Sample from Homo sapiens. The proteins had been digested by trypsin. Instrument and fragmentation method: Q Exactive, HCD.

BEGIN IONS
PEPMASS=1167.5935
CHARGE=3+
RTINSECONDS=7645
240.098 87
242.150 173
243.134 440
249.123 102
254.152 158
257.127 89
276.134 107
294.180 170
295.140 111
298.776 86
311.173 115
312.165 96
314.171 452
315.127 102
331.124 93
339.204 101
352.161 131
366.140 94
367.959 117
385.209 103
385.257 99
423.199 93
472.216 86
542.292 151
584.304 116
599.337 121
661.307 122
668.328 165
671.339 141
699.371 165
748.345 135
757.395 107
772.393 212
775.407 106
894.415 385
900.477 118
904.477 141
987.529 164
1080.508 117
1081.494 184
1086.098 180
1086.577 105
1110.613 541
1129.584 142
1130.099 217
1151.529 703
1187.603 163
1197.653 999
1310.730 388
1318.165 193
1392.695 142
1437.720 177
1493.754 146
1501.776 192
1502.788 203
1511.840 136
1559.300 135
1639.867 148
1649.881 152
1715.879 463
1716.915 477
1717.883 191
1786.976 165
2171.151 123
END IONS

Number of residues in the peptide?
The peptide has 33 residues.

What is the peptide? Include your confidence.
LEAAGGPSALNFDSPSSLFESLISPIKTETFFK - very high, 99%

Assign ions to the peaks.
243.134 (b2); 294.180 (y2); 314.171 (b3); 385.209 (b4); 542.292 (y4); 599.337 (y10++); 671.339 (y5); 772.393 (y6); 900.477 (y7); 1086.098 (y19++); 1110.613 (y9); 1129.584 (y20++); 1197.653 (y10); 1310.730 (y11); 1501.776 (y27++); 1639.867 (y14); 1786.976 (y15); 2171.151 (y19)

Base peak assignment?
m/z: 1197.653 | Ion: y10 | Description: the last 10 residues (SPIKTETFFK), charge 1+

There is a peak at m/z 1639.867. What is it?
You are looking at y14 at m/z 1639.867, which corresponds to the last 14 residues (ESLISPIKTETFFK), charge 1+.

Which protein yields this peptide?
Ribosomal oxygenase 2 (RIOX2, Q8IUF8), residues 24 to 56.